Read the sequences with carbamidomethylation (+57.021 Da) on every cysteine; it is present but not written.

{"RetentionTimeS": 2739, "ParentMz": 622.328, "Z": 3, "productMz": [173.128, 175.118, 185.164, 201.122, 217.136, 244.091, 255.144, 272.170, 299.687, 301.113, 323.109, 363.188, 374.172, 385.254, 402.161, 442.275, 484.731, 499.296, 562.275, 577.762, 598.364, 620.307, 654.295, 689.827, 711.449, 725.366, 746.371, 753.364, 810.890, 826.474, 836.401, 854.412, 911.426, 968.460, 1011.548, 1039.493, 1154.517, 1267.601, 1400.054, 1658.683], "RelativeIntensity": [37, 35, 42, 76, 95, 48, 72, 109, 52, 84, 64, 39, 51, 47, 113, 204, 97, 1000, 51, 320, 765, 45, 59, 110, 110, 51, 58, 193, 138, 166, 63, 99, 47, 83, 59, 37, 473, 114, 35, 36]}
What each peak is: y1 +R (175.12); y2 +P (272.17); y3 +L (385.25); y4 +G (442.28); y5 +G (499.30); y6 +V (598.36); y6^2 (299.69); y7 +I (711.45); y8 +D (826.47); y11 +GGA (1011.55); b6 (654.30); b7 +V (753.36); b8 +T (854.41); b9 +G (911.43); b10 +G (968.46); b10^2 (484.73); b11 +A (1039.49); b12 +D (1154.52); b12^2 (577.76); b13 +I (1267.60); y2-17 (255.14); b8-18 (836.40); a7 (725.37); internal VT-28 (173.13); internal VT (201.12); internal GAD (244.09); internal GGAD (301.11)
First choice: (+26.02)-TFHQGGVTGGADIVGGLPR
Reliability: more likely than not, 65%
Observed mass: 1863.962 Da

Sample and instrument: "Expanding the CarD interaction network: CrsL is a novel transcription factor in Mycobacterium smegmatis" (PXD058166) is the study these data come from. The sample analysed here came from Mycolicibacterium smegmatis. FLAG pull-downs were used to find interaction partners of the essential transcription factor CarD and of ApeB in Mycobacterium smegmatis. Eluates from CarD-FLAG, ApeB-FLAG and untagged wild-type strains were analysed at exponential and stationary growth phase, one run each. Sample details: material: cells; genotype: CarD-FLAG; treatment: anhydrotetracycline induction; dose: 1 ng/mL anhydrotetracycline; time: stationary phase (24 h); medium: Middlebrook 7H9 with 0.2% glycerol and 0.05% Tween 80; extract: anti-FLAG immunoprecipitation eluate. The digest was prepared with trypsin. For these measurements the instrument was Orbitrap Fusion Lumos and fragmentation was done by HCD.